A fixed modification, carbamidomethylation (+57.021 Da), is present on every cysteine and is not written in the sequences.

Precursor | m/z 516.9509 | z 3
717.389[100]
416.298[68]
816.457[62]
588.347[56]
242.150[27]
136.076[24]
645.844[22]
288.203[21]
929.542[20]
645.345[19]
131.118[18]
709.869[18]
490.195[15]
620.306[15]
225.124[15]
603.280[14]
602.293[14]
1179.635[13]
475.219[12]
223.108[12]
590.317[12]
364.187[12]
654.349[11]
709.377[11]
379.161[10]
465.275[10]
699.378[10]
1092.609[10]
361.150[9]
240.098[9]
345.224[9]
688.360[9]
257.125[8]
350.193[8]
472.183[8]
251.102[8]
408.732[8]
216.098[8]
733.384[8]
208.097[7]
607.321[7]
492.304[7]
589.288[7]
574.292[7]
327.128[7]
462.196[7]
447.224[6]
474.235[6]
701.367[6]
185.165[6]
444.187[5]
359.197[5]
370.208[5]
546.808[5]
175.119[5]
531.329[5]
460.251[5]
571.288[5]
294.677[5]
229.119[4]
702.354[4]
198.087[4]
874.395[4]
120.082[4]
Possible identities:
1. IQQSYLVEGDLRK (99%)
Mods: none
Molecular formula: C68H113N19O22
Monoisotopic mass: 1547.8308 Da
Precursor error: +0.1 ppm
Share of listed intensity explained: 76%
Bond coverage: 9 of 12
From protein: Small ribosomal subunit protein uS13 (rpsM, P56020)
Protein's organism: Helicobacter pylori
Observed mass: 1547.831 Da
Stretches of unproven order: I1-Q2, L11-K13
Ion assignments:
  416.298 y3+
  531.329 y4+
  588.347 y5+
  294.677 y5++
  717.389 y6+
  359.197 y6++
  816.457 y7+
  408.732 y7++
  929.542 y8+
  465.275 y8++
  1092.609 y9+
  546.808 y9++
  1179.635 y10+
  590.317 y10++
  654.349 y11++
  242.150 b2+
  370.208 b3+
  620.306 b5+
  733.384 b6+
  699.378 y6-H2O+
  350.193 y6-H2O++
  645.345 y11-H2O++
  645.844 y11-NH3++
  709.377 y12-H2O++
  709.869 y12-NH3++
  225.124 b2-NH3+
  602.293 b5-H2O+
  603.280 b5-NH3+
  198.087 QS-H2O internal
  216.098 QS internal
  223.108 SY-CO internal
  229.119 VE internal
  251.102 SY internal
  257.125 QQ internal
  361.150 QSY-H2O internal
  364.187 SYL internal
  379.161 QSY internal
  136.076 immonium Y

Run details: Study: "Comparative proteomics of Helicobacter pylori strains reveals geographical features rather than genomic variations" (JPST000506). Experimental condition: organism: Helicobacter pylori. The protease used was trypsin.